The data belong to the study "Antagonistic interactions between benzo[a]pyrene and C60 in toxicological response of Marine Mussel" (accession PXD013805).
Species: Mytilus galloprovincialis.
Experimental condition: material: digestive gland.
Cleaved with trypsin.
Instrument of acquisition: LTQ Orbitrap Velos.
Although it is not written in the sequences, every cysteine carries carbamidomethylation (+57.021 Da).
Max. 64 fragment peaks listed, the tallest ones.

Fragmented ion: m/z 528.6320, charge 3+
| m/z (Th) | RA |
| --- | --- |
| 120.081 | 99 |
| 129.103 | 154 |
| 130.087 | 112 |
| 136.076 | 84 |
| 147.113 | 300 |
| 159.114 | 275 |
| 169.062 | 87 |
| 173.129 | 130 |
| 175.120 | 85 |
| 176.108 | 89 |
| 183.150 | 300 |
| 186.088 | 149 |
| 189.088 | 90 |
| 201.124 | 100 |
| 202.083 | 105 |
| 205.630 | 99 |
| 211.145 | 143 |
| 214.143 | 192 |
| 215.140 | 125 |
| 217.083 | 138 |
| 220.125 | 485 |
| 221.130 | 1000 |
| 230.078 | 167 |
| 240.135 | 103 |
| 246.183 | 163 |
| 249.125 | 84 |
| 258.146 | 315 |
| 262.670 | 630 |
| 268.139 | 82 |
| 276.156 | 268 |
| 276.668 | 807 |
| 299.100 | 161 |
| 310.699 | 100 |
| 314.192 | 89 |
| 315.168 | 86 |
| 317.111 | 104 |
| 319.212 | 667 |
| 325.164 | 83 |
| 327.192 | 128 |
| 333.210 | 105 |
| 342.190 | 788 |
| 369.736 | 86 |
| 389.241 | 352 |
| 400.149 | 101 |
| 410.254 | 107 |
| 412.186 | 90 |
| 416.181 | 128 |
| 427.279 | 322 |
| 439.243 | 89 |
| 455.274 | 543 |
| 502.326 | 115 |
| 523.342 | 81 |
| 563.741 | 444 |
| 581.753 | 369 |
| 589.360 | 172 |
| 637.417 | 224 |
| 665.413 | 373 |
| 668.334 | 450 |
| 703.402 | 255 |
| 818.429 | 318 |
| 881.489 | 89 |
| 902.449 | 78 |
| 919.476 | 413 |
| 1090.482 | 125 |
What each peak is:
- 147.113: y1 +K
- 276.156: y2 +E
- 389.241: y3 +I
- 502.326: y4 +I
- 589.360: y5 +S
- 703.402: y6 +N
- 818.429: y7 +D
- 919.476: y8 +T
- 186.088: b2 +GQ
- 342.190: b3 +R
- 455.274: b4 +I
- 276.668: b5(2+) +P
- 665.413: b6 +L
- 333.210: b6(2+)
- 881.489: b8 +TD
- 129.103: y1-H2O
- 130.087: y1-NH3
- 258.146: y2-H2O
- 902.449: y8-NH3
- 169.062: b2-NH3
- 325.164: b3-NH3
- 314.192: a3
- 427.279: a4
- 637.417: a6
- 299.100: int DNS-H2O
- 315.168: int NSI
- 317.111: int DNS
Call: GQRIPLTDNSIIEK
Probability correct: 99%
Molecular formula: C68H118N20O23; Mass error: +4.0 ppm; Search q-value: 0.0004; Protein: Large ribosomal subunit protein uL30 (MGAL_10B033177, A0A8B6E6I0); Observed mass: 1582.874 Da